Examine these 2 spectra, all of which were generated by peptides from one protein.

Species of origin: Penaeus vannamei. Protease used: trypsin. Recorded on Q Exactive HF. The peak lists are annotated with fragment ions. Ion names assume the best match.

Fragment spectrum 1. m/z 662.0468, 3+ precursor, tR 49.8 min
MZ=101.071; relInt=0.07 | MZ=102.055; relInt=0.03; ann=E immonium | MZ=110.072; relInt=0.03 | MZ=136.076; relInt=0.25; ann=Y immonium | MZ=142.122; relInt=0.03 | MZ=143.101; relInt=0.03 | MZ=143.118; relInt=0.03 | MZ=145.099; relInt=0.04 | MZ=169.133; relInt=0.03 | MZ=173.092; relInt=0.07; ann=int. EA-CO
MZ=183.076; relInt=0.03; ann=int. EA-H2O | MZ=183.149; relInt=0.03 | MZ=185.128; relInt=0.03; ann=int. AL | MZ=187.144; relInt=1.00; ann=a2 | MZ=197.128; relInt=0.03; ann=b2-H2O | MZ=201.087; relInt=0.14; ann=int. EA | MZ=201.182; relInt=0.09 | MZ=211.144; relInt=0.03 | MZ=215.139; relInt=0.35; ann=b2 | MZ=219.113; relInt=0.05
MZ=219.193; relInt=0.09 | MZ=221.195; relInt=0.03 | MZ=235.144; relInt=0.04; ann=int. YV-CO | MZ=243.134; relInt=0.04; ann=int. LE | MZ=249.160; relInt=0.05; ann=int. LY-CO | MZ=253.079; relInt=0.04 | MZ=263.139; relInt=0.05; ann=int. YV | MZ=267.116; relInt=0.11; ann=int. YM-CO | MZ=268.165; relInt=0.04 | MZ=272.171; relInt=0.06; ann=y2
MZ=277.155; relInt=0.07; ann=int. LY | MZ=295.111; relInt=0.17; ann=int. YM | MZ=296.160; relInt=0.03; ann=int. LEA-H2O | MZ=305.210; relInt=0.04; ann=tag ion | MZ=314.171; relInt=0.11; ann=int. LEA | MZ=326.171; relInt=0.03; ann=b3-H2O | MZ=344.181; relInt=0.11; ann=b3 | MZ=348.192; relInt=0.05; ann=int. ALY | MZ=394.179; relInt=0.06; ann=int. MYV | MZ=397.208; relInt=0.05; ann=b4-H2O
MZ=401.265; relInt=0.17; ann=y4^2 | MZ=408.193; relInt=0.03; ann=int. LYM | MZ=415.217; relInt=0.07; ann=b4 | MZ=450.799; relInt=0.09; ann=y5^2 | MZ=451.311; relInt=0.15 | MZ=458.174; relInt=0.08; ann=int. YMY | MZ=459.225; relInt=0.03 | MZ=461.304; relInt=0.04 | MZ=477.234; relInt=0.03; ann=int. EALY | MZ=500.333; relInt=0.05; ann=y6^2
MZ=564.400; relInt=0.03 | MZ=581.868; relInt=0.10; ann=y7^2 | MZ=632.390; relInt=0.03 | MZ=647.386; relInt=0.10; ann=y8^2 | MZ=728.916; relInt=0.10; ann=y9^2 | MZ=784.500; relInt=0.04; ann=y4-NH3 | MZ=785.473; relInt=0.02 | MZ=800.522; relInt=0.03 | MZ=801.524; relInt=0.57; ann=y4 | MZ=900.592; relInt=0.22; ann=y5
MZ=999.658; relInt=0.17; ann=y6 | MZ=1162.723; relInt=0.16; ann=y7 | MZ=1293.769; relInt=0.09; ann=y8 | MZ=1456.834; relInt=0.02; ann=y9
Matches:
1) TLEALYMYVVPK[+304.2054]PR - 99%

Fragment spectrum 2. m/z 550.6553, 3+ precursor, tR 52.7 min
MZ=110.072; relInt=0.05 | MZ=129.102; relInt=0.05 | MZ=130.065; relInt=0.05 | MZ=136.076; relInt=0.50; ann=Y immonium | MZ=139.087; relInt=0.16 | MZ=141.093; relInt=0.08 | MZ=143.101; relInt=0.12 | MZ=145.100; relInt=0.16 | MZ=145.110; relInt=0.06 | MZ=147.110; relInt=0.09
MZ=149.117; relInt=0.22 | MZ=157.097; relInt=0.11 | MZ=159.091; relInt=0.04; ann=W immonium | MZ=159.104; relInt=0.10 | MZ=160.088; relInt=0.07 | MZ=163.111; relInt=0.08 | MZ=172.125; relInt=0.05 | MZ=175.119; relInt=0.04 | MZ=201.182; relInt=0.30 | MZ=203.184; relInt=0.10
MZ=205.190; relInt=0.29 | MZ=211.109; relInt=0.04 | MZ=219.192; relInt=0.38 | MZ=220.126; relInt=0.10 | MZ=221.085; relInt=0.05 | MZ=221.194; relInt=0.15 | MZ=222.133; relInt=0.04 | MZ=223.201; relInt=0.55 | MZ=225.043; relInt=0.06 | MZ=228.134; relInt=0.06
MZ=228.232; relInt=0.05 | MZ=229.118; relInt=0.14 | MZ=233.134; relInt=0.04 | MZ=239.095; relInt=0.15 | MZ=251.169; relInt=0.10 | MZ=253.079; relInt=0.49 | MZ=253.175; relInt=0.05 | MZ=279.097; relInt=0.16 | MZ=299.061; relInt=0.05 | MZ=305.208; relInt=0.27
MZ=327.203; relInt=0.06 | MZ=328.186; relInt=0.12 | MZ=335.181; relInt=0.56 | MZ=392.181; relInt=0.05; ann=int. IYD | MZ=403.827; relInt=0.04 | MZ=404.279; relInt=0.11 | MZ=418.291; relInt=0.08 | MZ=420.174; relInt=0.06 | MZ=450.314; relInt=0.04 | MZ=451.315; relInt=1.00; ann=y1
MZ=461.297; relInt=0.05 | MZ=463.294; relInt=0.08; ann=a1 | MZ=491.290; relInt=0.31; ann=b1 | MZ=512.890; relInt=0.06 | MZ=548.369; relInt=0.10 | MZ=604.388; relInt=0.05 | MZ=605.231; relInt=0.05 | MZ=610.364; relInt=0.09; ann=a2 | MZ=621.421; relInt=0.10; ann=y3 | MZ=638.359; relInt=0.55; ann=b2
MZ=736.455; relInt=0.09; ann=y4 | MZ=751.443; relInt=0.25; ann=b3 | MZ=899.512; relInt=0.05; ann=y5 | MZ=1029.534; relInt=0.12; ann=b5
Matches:
1) [+304.2054]-WFIYDAVK[+304.2054] - 99%

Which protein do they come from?
Phosphate carrier protein, mitochondrial (C7M84_008017, A0A3R7MZV2).

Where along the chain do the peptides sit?
TLEALYMYVVPKPR (228-241), WFIYDAVK (317-324).

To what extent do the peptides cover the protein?
6% (22 of 350 residues).